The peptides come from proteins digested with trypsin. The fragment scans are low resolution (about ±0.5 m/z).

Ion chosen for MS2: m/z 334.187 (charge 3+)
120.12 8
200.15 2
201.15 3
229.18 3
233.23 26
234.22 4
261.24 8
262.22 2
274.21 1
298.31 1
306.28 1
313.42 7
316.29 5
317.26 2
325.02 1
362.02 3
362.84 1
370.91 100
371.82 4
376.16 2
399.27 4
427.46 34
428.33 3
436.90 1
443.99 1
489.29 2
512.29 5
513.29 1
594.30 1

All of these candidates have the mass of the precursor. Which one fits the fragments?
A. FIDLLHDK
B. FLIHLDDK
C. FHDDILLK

(A)

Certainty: near certain, 99%
Fragment ions: {"233.23": "a2", "261.24": "b2", "313.42": "y5^2", "370.91": "y6^2", "399.27": "y3", "427.46": "y7^2", "489.29": "b4", "512.29": "y4", "513.29": "y4+i"}